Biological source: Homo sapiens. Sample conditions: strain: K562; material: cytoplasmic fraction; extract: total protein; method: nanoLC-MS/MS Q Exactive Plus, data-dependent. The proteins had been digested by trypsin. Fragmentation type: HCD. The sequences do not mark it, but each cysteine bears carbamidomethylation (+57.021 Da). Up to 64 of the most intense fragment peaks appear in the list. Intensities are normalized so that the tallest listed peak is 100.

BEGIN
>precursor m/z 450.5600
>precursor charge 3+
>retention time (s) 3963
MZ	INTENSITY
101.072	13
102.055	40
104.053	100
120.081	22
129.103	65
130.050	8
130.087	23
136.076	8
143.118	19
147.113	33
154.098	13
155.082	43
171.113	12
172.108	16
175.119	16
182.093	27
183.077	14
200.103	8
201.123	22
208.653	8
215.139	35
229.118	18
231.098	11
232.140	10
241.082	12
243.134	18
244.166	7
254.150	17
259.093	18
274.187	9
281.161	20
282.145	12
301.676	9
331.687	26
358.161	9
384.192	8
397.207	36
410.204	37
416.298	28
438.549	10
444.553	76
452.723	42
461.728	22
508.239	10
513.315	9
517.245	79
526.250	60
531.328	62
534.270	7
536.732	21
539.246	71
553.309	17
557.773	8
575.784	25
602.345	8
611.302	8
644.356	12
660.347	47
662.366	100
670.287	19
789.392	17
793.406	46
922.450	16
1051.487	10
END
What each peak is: 101.072 a1, 102.055 E immonium, 104.053 M immonium, 129.103 y1-H2O, 130.087 y1-NH3, 143.118 internal AV-CO, 147.113 y1, 171.113 internal AV, 172.108 a2, 182.093 b2-H2O, 183.077 b2-NH3, 200.103 b2, 201.123 internal VE-CO, 208.653 y3 2+, 229.118 internal VE, 231.098 internal EE-CO, 241.082 internal EE-H2O, 259.093 internal EE, 281.161 b3-H2O, 282.145 b3-NH3, 331.687 y5 2+, 358.161 internal VEE, 384.192 y9 3+, 397.207 y6 2+, 410.204 b4-H2O, 416.298 y3, 444.553 prec-H2O 3+, 452.723 y7-H2O 2+, 461.728 y7 2+, 513.315 y4-H2O, 517.245 y8-H2O 2+, 526.250 y8 2+, 531.328 y4, 536.732 b9-H2O 2+, 539.246 b5-H2O, 575.784 y9 2+, 611.302 y10 2+, 644.356 y5-H2O, 662.366 y5, 670.287 b6-H2O, 793.406 y6, 922.450 y7, 1051.487 y8
Possible sequences:
1. QAVEEMMDRIK, probability 0.90
Modifications: none
Precursor mass error: +7.6 ppm
Source protein: Shootin-1 (SHTN1, A0MZ66)
Residues: 408-418
Protein's organism: Homo sapiens
Measured neutral mass: 1348.658 Da
Order not shown by the fragments: R9-I10